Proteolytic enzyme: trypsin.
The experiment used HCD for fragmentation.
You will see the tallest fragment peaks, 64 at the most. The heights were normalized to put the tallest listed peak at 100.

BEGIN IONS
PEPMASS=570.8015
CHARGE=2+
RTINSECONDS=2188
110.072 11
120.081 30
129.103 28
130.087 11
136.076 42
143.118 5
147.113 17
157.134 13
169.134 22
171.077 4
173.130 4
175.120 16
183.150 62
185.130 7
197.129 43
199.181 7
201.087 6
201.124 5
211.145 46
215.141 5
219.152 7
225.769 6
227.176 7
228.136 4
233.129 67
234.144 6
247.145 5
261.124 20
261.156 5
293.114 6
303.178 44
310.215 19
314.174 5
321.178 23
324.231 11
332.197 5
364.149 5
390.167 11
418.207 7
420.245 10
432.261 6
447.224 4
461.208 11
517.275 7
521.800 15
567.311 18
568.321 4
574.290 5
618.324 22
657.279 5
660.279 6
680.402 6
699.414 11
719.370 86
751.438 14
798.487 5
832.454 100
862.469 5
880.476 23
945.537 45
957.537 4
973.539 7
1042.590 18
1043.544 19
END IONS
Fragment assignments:
147.113 → y1 +K
234.144 → y2 +S
321.178 → y3 +S
420.245 → y4 +V
567.311 → y5 +F
680.402 → y6 +I
751.438 → y7 +A
880.476 → y8 +E
1043.544 → y9 +Y
261.124 → b2 +PY
390.167 → b3 +E
461.208 → b4 +A
574.290 → b5 +I
129.103 → y1-H2O
130.087 → y1-NH3
862.469 → y8-H2O
233.129 → a2
314.174 → internal EAI
332.197 → internal AIF
364.149 → internal YEA
120.081 → F immonium
136.076 → Y immonium
Sequences that fit: {"PYEAIFVSSK": 0.99}
Formula: C54H81N11O16; Share of listed intensity explained: 35%; Neutral mass: 1139.588 Da